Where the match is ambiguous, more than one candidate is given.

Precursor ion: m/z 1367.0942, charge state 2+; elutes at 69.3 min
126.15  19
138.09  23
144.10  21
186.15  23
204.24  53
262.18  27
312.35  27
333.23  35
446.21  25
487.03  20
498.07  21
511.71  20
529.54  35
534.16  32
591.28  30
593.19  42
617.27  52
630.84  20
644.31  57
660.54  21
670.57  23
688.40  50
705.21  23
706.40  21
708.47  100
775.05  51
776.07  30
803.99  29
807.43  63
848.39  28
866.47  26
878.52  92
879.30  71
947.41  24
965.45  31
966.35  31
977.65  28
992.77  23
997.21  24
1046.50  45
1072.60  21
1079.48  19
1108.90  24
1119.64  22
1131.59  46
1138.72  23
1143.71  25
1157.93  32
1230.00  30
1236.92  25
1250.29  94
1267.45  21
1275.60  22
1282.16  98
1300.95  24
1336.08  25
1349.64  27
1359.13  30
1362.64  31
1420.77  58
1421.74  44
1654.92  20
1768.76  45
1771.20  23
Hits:
* TASC(+57.02)GGTAC(+57.02)VNSFGDEQLAVDM(+15.99)LADK: 0.99
Calculated monoisotopic mass: 2732.1728 Da | Precursor error: +0.4 ppm | Explained intensity: 39% | Cleavages seen: 14 of 25 | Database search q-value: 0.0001 | Order not shown by the fragments: T1-C4, T7-C9, S12-F13, G14-E16, Q17-L18, D25-K26
Peaks accounted for: 708.47 -> y6, 878.52 -> y8, 807.43 -> y7, 1420.77 -> y13, 617.27 -> b7-H2O, 688.40 -> b8-H2O, 1768.76 -> y16, 1421.74 -> y13+i, 593.19 -> y5, 333.23 -> y3, 534.16 -> b6, 1157.93 -> y22^2, 965.45 -> b10, 848.39 -> b9-H2O, 262.18 -> y2, 866.47 -> b9, 446.21 -> y4, 947.41 -> b10-H2O, 1119.64 -> y10, 1654.92 -> y15, 1079.48 -> b11

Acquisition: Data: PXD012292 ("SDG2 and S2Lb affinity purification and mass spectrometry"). The sample originates from Arabidopsis thaliana. Conditions of this sample: material: seedlings; time: 10 days old. Proteolysis was carried out with trypsin. MS/MS acquired on Orbitrap Fusion. Fragment masses are of low resolution, good to about 0.5 m/z.